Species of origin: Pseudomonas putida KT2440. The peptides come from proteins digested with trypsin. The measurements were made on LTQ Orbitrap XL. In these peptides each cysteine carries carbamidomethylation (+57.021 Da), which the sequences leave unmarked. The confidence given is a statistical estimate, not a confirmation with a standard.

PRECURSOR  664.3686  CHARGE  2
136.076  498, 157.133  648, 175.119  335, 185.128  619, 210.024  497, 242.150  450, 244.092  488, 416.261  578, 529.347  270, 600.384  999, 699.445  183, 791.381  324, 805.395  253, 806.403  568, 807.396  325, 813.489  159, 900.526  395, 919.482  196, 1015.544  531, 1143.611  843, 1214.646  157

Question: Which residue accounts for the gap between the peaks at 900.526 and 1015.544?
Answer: gap=115.018; residue=aspartate (D); residue mass=115.027

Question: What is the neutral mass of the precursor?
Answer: That works out to 1326.723 Da: (m/z − 1.00728) × 2.

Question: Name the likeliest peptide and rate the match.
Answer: IAGADSNVAIGLAR (confident)

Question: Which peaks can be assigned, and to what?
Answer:
| m/z | ion |
|---|---|
| 157.133 | a2+ |
| 175.119 | y1+ |
| 185.128 | b2+ |
| 242.150 | b3+ |
| 244.092 | int GAD |
| 416.261 | y4+ |
| 529.347 | y5+ |
| 600.384 | y6+ |
| 699.445 | y7+ |
| 813.489 | y8+ |
| 900.526 | y9+ |
| 1015.544 | y10+ |
| 1143.611 | y12+ |
| 1214.646 | y13+ |

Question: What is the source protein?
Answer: 2-ketogluconokinase (kguK, Q88HH9), residues 34 to 47.

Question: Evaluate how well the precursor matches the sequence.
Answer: Calculated m/z 664.3701 implies an error of -2.2 ppm.

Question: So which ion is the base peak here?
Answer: Ion y6+ is the peak at m/z 600.384: the last 6 residues (AIGLAR), charge 1+.